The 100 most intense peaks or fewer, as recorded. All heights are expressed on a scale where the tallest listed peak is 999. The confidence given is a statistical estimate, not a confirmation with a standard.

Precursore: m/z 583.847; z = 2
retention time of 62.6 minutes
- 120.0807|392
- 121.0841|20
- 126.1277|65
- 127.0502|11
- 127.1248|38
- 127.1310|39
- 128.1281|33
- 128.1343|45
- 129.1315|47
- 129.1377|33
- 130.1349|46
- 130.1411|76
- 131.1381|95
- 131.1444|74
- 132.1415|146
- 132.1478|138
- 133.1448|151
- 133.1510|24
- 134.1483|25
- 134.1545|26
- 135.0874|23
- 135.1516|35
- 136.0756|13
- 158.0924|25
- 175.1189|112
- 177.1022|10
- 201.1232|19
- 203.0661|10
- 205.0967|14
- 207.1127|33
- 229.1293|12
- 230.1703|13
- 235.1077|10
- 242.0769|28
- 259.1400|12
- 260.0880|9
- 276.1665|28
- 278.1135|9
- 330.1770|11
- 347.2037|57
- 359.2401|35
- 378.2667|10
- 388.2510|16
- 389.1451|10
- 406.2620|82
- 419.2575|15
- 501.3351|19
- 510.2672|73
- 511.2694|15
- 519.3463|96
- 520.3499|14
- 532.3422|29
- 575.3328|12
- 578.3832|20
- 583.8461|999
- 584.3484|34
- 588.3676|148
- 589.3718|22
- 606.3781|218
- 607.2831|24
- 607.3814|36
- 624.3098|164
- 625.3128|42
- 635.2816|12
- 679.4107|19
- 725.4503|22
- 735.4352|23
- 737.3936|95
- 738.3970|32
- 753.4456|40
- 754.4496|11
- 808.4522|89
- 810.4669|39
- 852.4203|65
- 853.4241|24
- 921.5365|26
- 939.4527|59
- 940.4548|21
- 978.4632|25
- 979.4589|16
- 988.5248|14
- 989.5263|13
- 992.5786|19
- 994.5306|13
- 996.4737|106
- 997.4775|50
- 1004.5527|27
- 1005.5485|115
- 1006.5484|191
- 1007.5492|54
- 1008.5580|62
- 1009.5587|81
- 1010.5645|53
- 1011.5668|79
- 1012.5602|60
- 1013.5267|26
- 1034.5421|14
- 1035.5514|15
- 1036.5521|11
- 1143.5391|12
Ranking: {"(tmtpro)-NLFELAR": 0.99}
Modifications: a TMTpro tag on the N-terminus
Share of listed intensity explained: 51%
Cleavages seen: 6 of 6
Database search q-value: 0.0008
Source protein: Vacuolar protein sorting-associated protein 4A (Vps4a, Q8VEJ9)
Neutral mass: 1165.679 Da
Residues whose order the peaks leave open: none
Labelled peaks:
  120.0807 immonium F
  121.0841 immonium F iso1
  126.1277 reporter
  127.1248 reporter
  127.1310 reporter
  128.1281 reporter
  128.1343 reporter
  129.1315 reporter
  129.1377 reporter
  130.1349 reporter
  130.1411 reporter
  131.1381 reporter
  131.1444 reporter
  132.1415 reporter
  132.1478 reporter
  133.1448 reporter
  133.1510 reporter
  134.1483 reporter
  134.1545 reporter
  135.1516 reporter
  158.0924 y_1-NH3
  175.1189 y_1
  229.1293 y_2-NH3
  359.2401 y_3
  419.2575 b_1
  532.3422 b_2
  575.3328 prec-NH3²⁺
  583.8461 prec²⁺
  584.3484 prec²⁺ iso1
  679.4107 b_3
  808.4522 b_4
  921.5365 b_5
  992.5786 b_6
Further peaks fit a co-eluting peptide: (tmtpro)-TLSFGSDLNYATR (3+, m/z 583.64): y_2 276.1665, y_3 347.2037, y_4 510.2672, b_2 519.3463, b_3 606.3781, y_5 624.3098, y_6 737.3936, b_4 753.4456, b_5 810.4669, y_7 852.4203, y_8 939.4527, y_9 996.4737, y_10 1143.5391

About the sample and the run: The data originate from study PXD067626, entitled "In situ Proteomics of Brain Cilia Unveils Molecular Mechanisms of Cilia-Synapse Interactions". The material is from Mus musculus. Proteolytic enzyme: trypsin. The fragmentation method was HCD.